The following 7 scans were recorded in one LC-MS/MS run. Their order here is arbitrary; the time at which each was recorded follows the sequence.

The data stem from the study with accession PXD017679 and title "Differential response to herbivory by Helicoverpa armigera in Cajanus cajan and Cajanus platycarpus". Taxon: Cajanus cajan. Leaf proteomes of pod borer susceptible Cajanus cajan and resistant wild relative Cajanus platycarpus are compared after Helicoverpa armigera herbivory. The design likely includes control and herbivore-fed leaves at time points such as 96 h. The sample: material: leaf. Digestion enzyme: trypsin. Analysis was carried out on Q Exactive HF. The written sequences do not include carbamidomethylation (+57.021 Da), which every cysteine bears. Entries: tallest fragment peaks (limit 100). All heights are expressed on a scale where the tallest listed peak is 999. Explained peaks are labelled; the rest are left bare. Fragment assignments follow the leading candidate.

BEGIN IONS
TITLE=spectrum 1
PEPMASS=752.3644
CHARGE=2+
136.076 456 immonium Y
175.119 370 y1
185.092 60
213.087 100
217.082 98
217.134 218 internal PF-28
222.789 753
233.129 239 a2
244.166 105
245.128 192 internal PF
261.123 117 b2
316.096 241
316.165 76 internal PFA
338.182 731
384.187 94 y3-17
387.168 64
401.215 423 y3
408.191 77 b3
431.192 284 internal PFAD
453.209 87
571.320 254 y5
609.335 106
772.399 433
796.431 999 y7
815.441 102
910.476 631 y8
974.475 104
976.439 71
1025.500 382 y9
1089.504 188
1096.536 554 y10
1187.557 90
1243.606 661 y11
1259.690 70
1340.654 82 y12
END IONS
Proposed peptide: YPFADNPQGLPER [0.99]
Elution time: 61.7 minutes

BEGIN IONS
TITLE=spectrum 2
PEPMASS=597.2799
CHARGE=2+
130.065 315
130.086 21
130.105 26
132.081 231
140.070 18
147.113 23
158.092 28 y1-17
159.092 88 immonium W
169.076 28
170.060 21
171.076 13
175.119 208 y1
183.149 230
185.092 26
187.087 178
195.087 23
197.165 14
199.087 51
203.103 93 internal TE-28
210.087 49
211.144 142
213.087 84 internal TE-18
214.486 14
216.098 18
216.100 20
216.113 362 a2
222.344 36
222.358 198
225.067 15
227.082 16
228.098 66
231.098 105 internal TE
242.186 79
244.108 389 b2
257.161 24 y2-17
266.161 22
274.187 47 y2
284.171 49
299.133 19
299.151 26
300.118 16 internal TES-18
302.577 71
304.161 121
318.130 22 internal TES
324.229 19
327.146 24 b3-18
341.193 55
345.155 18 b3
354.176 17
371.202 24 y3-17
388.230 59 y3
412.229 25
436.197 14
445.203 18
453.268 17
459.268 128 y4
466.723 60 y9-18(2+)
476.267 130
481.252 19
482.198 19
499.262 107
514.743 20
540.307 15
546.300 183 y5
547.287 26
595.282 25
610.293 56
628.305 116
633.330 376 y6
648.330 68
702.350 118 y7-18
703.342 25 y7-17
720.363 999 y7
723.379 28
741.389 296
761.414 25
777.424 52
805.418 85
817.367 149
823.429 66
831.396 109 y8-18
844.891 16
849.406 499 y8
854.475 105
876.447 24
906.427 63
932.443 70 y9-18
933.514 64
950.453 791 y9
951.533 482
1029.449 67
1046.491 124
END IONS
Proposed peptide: GWTESSSANVR [0.99]
Looks chimeric with: LKPLLESAGHK [z=2] - 147.113 y1, 242.186 b2, 284.171 y2, 341.193 y3, 412.229 y4, 499.262 y5, 628.305 y6, 741.389 y7, 854.475 y8
Elution time: 35.5 minutes

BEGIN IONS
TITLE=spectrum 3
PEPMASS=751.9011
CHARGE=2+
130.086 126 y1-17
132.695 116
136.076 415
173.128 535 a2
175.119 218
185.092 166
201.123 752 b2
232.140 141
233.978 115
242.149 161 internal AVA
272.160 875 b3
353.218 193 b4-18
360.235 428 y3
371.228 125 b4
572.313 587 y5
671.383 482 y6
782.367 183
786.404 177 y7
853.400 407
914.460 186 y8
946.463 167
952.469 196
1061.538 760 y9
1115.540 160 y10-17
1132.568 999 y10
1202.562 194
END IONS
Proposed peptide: SLAVAFQDVPDGRK [0.99]
Elution time: 62.2 minutes

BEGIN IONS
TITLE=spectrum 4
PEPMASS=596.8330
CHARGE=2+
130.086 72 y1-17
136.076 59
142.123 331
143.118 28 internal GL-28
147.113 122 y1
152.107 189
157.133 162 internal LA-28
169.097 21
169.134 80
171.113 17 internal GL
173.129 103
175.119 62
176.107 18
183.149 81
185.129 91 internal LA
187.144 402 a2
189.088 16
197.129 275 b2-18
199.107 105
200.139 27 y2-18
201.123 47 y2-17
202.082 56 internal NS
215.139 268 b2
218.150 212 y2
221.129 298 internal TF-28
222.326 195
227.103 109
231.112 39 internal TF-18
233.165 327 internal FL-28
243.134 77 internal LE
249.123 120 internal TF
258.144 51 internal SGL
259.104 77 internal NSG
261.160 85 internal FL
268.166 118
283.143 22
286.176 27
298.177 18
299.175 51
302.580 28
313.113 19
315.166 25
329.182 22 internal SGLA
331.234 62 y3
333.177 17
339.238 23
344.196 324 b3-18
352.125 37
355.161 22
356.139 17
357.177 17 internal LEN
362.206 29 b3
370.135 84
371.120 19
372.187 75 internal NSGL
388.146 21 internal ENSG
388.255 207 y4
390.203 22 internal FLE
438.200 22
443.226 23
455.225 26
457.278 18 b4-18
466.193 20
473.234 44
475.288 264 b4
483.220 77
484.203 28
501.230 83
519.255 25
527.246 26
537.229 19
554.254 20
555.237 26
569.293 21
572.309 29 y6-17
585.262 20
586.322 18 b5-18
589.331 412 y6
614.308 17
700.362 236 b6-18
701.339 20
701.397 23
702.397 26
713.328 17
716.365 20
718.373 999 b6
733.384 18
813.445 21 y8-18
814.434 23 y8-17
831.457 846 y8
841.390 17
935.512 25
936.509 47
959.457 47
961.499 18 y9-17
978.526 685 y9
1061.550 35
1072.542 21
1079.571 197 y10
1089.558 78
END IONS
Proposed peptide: LTFLENSGLAK [0.99]
Elution time: 71.1 minutes

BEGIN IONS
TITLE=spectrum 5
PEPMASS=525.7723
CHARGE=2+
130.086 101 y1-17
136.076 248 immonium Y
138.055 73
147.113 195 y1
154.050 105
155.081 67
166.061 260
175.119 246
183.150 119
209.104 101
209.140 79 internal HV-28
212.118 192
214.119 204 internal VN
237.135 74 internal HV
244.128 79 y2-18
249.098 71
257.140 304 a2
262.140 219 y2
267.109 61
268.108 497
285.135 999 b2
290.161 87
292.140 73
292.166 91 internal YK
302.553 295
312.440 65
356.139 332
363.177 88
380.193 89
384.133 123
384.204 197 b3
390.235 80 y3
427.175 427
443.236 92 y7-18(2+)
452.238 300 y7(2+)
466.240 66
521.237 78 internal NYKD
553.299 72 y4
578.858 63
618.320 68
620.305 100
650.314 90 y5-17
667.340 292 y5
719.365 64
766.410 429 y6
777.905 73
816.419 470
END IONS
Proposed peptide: FHVNYKDK [0.99]
Elution time: 26.1 minutes

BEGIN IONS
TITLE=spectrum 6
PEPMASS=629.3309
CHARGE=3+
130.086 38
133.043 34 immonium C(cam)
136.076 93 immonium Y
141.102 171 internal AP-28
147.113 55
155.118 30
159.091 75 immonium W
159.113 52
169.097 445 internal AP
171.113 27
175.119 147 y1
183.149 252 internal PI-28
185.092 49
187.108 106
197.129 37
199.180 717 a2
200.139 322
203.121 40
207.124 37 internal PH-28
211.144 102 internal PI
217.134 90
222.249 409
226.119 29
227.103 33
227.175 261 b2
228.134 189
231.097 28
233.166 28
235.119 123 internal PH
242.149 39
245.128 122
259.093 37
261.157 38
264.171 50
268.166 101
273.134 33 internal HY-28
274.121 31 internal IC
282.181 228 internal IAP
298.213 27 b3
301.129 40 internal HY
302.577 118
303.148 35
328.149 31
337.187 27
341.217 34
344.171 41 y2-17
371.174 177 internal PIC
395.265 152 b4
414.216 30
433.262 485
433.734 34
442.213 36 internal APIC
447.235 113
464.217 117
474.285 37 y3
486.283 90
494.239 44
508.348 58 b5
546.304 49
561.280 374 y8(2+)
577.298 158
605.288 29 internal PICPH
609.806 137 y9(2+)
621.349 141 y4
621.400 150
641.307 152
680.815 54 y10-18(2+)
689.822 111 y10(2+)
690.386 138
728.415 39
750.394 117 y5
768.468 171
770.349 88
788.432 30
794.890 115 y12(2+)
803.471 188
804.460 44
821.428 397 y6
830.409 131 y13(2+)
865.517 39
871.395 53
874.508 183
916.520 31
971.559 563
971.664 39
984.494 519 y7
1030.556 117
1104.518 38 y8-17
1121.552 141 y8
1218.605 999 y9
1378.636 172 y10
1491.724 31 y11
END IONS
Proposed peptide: LIAPICPHYAEFIWR [0.99]
Elution time: 95.0 minutes

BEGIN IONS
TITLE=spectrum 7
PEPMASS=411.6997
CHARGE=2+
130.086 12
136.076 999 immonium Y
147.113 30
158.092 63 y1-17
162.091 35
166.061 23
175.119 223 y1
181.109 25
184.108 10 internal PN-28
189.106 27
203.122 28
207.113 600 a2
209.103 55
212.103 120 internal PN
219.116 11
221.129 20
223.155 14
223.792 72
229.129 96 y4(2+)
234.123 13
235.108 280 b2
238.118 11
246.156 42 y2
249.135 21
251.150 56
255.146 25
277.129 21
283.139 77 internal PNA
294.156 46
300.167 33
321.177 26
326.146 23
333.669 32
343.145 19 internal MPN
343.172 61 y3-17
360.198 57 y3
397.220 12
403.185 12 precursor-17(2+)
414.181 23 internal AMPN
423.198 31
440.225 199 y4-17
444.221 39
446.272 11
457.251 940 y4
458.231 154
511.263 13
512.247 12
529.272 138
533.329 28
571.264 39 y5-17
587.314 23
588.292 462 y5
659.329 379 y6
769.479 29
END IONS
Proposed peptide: YAMPNAR [0.99]
Elution time: 34.1 minutes